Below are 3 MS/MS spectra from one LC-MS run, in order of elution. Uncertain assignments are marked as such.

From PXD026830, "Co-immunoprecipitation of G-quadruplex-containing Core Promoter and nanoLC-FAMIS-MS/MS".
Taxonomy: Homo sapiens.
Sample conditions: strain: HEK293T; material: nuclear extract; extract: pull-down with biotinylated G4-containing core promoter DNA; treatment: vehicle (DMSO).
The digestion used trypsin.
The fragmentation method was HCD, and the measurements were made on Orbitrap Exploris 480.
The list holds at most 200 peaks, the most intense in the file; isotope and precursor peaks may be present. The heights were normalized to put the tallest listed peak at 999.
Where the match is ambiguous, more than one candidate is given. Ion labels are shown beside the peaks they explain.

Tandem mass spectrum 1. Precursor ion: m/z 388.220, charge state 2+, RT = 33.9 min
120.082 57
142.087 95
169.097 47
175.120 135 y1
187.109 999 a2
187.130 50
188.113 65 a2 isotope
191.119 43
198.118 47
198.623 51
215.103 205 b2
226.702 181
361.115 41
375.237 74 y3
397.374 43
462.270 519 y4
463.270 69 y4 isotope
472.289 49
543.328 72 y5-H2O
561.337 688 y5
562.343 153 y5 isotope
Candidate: DVVSSLR, 0.98

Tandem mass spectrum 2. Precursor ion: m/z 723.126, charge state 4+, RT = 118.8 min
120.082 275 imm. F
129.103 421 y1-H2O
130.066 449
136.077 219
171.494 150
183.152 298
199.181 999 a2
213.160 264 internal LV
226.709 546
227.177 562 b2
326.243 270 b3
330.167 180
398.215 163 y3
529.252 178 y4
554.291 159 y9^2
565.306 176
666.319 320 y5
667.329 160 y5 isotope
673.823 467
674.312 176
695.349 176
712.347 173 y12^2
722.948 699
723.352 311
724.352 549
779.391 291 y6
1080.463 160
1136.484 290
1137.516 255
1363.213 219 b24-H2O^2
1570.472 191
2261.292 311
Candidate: ILVLVSHSQDFLNGVC[Carbamidomethyl]TNIIHMHNK, 0.90

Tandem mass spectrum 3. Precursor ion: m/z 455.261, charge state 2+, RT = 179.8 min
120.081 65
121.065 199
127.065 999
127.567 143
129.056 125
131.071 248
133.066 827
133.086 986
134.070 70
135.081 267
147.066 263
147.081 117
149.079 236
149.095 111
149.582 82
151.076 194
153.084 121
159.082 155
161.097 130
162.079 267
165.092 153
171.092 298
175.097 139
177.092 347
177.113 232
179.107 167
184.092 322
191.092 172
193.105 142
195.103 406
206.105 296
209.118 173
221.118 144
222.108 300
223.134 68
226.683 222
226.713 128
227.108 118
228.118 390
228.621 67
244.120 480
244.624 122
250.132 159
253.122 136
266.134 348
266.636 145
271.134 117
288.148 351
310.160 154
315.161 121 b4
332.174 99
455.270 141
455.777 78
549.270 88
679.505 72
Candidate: VSAGHTPLK, 0.60; other, 0.40